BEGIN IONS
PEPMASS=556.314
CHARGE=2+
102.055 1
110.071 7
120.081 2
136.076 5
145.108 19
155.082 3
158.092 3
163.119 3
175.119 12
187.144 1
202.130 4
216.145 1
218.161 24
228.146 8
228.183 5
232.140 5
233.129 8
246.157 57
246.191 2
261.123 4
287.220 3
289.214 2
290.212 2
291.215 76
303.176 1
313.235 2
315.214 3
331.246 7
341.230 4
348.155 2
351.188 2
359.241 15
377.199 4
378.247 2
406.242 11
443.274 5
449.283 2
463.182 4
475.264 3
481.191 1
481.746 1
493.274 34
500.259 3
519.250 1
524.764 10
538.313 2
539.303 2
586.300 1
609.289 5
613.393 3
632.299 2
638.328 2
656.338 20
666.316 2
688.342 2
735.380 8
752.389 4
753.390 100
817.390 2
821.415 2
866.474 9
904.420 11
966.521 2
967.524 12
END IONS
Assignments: y1+ at 291.215 | y2+ at 406.242 | y3+ at 493.274 | y4+ at 656.338 | y5+ at 753.390 | y5++ at 377.199 | y6+ at 866.474 | b1+ at 246.157 | b2+ at 359.241 | b6+ at 821.415 | y3-H2O+ at 475.264 | y4-H2O+ at 638.328 | y5-H2O+ at 735.380 | b2-H2O+ at 341.230 | a1+ at 218.161 | a2+ at 331.246 | internal PY-CO at 233.129 | internal PY at 261.123 | internal PYS at 348.155 | internal PYSD at 463.182 | Imm-Y at 136.076 | tag ion at 145.108
Suggested sequence: [+144.1021]-TIPYSDK[+144.1021]
Match confidence: secure
Chemical formula: C45[13C]6H82N10[15N]2O15
Share of listed intensity explained: 74%
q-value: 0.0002
Source protein: MICOS complex subunit Mic60 (Immt, Q8CAQ8)

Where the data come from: The sample was sourced from Mus musculus. Recorded for this sample: material: sperm; itraq mix: Cmtm4 knockout and wild type. The proteins had been digested by trypsin. Mass spectrometer used: Q Exactive.